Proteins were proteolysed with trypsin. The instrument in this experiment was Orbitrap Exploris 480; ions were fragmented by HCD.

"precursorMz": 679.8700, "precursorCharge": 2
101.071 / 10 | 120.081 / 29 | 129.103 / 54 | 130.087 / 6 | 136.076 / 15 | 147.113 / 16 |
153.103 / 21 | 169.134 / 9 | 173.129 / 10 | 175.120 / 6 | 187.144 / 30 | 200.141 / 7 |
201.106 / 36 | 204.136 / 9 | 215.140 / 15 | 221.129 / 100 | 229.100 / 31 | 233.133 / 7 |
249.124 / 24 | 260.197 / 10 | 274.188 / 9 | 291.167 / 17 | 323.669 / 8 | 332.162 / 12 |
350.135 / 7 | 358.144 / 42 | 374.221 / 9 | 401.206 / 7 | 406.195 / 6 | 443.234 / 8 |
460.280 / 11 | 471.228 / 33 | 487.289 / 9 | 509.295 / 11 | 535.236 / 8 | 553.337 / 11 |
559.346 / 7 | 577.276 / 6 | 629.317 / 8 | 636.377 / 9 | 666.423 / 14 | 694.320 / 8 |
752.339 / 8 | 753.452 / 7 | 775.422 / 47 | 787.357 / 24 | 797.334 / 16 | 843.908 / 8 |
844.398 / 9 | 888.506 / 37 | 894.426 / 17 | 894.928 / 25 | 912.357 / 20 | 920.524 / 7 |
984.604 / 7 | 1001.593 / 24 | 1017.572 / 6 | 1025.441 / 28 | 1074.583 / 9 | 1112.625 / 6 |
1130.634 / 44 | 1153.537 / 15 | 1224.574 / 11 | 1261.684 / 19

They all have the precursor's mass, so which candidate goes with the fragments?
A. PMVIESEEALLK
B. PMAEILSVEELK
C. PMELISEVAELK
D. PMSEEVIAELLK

Option C, PMELISEVAELK.

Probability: 0.99
Matched peaks:
147.113 → y1 +K
260.197 → y2 +L
460.280 → y4 +AE
559.346 → y5 +V
775.422 → y7 +SE
888.506 → y8 +I
1001.593 → y9 +L
1130.634 → y10 +E
1261.684 → y11 +M
229.100 → b2 +PM
358.144 → b3 +E
471.228 → b4 +L
129.103 → y1-H2O
130.087 → y1-NH3
1112.625 → y10-H2O
201.106 → a2
443.234 → a4